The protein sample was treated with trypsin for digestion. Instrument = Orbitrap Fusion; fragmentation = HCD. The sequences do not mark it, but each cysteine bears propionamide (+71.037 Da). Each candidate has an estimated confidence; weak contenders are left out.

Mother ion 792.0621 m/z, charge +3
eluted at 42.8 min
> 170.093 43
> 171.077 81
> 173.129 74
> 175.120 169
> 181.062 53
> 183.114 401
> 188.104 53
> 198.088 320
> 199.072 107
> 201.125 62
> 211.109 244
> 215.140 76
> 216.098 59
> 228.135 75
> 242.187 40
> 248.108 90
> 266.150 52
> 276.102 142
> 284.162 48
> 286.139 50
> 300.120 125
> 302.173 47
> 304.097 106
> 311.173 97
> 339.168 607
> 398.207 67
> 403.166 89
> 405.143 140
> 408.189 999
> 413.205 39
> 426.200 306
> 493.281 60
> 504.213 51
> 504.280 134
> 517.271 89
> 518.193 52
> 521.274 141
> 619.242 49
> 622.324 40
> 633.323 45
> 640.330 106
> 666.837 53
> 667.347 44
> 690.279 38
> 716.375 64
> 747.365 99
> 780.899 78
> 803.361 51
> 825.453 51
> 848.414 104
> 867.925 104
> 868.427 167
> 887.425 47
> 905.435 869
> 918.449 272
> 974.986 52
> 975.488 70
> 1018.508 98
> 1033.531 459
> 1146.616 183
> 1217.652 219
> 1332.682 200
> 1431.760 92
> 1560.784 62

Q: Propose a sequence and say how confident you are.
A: [Gln->pyro-Glu]-QVQSLTCEVDALKGTNESLER
Estimated probability: 0.99
Lower-ranked matches: -

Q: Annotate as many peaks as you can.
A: 173.129 int. SL-CO, 175.120 y1+, 183.114 a2+, 188.104 int. QS-CO, 198.088 int. QS-H2O, 201.125 int. SL, 211.109 b2+, 215.140 int. LT, 216.098 int. QS, 228.135 int. VQ, 242.187 int. LK, 248.108 int. TC-CO, 276.102 int. TC, 284.162 int. SLT-H2O, 286.139 int. VDA, 302.173 int. SLT, 304.097 int. CE, 311.173 a3+, 339.168 b3+, 398.207 a4+, 403.166 int. CEV, 405.143 int. TCE, 408.189 b4-H2O+, 426.200 b4+, 504.213 int. TCEV, 504.280 y4+, 517.271 y9++, 518.193 int. CEVD, 521.274 b5-H2O+, 622.324 b6-H2O+, 633.323 y5+, 640.330 b6+, 666.837 y12++, 716.375 y13++, 747.365 y6+, 780.899 y14++, 848.414 y7+, 867.925 y15++, 868.427 y15++ iso1, 887.425 y8-H2O+, 905.435 y8+, 918.449 y16++, 974.986 y17++, 975.488 y17++ iso1, 1018.508 y18++, 1033.531 y9+, 1146.616 y10+, 1217.652 y11+, 1332.682 y12+, 1431.760 y13+, 1560.784 y14+